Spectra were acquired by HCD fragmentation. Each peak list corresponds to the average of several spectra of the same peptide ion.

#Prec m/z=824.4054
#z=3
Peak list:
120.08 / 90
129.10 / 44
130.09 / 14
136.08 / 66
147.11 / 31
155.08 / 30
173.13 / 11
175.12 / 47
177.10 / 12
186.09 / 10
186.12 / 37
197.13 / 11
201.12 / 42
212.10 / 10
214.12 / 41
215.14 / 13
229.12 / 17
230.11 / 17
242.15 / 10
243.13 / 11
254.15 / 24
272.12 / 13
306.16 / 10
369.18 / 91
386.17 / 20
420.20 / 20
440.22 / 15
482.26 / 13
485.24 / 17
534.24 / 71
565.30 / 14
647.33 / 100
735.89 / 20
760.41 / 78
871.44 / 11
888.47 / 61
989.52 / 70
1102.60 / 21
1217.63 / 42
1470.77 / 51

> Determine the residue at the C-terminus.
R, arginine.

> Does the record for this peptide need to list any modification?
The answer is no.

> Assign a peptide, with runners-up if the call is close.
#1 GDVNVEMNAAPGVDLTQLLNNMR, 99%

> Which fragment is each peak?
155.08: PG internal, 175.12: y1, 186.09: NA internal, 186.12: VN-CO internal, 197.13: LT-H2O internal, 201.12: VE-CO internal, 212.10: TQ-H2O internal, 214.12: VN internal, 215.14: LT internal, 229.12: VE internal, 230.11: TQ internal, 242.15: QL internal, 254.15: PGV internal, 272.12: b3, 306.16: y2, 369.18: PGVD internal, 386.17: b4, 420.20: y3, 482.26: PGVDL internal, 485.24: b5, 534.24: y4, 647.33: y5, 735.89: y13^2, 760.41: y6, 871.44: y7-NH3, 888.47: y7, 989.52: y8, 1102.60: y9, 1217.63: y10, 1470.77: y13

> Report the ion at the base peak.
m/z 647.33 is identified as y5, representing the last 5 residues (LNNMR), charge 1+.

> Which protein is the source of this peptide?
Keratin, type I cytoskeletal 10 (KRT10, P13645), residues 300 to 322.

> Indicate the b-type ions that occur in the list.
b3, b4 and b5.

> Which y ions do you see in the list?
y1, y2, y3, y4, y5, y6, y7, y8, y9, y10 and y13.